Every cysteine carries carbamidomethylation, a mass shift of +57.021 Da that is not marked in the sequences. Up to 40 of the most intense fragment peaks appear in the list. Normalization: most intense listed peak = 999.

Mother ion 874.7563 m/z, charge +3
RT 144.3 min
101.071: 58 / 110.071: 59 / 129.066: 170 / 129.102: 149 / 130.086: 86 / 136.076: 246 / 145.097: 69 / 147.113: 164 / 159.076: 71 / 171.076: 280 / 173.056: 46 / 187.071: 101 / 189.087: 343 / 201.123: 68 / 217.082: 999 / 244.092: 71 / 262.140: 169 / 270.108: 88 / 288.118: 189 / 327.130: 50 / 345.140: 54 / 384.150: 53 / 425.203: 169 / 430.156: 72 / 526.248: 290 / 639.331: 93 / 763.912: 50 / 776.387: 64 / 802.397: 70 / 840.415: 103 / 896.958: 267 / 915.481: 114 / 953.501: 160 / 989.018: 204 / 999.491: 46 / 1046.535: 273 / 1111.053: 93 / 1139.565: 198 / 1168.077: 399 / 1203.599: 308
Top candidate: TDAGGEDAILQTRTYDLYITYDK (very high)
Calculated mass: 2621.2497 Da
Cleavages seen: 17 of 22
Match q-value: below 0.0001
Taxon: Homo sapiens
Order not shown by the fragments: T1-D2, T12-D16
Fragment matches: 147.113 y1; 262.140 y2; 425.203 y3; 526.248 y4; 639.331 y5; 802.397 y6; 915.481 y7; 776.387 y12²⁺; 840.415 y13²⁺; 896.958 y14²⁺; 953.501 y15²⁺; 989.018 y16²⁺; 1046.535 y17²⁺; 1111.053 y18²⁺; 1139.565 y19²⁺; 1168.077 y20²⁺; 1203.599 y21²⁺; 217.082 b2; 288.118 b3; 345.140 b4; 129.102 y1-H2O; 130.086 y1-NH3; 270.108 b3-H2O; 327.130 b4-H2O; 384.150 b5-H2O; 189.087 a2; 129.066 int(AG); 159.076 int(DA-CO); 187.071 int(DA); 244.092 int(DAG); 101.071 Q immonium; 136.076 Y immonium

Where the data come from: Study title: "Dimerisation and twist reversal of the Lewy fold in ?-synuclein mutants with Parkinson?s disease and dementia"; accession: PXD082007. The biological material was derived from Homo sapiens. The sample: material: brain; extract: sarkosyl-insoluble fraction; clinical group: Parkinson's disease; method: label-free LC-MS/MS, Q Exactive Plus. The digesting enzyme was trypsin. Fragmentation was carried out by HCD.